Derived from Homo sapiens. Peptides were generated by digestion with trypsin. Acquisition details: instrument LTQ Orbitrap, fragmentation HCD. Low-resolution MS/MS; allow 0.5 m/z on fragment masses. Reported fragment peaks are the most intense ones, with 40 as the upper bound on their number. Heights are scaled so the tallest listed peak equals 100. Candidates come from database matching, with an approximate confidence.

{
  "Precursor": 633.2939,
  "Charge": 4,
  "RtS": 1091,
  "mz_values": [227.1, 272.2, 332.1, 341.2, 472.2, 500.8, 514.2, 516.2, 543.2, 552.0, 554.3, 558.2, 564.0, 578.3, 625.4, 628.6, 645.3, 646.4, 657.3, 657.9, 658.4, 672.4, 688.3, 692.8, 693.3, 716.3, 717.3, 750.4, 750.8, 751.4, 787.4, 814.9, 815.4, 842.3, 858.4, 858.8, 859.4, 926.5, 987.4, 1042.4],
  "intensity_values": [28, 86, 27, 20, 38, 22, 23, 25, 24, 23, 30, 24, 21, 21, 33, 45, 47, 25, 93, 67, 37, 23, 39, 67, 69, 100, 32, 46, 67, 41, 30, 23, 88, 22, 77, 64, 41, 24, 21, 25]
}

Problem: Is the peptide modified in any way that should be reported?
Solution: No, none to report.

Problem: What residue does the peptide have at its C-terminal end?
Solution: Arginine, symbol R.

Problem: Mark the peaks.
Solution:
mz,ion
272.2,y2 +PR
472.2,y4 +AE
672.4,y6 +AE
543.2,y10^2
657.3,y13^2 +GGN
692.8,y14^2 +A
750.8,y15^2 +D
500.8,y15^3
814.9,y16^2 +E
858.4,y17^2 +S
645.3,b6
716.3,b7 +A
815.4,b8 +V
516.2,b10^2 +SE
787.4,a8
646.4,b6 isotope
717.3,b7 isotope

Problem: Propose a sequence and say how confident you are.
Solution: SDSRAQAVSEDAGGNEGRAAEAEPR, probability 0.99

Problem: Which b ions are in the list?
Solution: b6, b7, b8 and b10.

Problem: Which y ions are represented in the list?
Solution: y2, y4, y6, y10, y13, y14, y15, y16 and y17.

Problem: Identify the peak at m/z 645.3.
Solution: Ion b6 is the peak at m/z 645.3: the first 6 residues (SDSRAQ), charge 1+.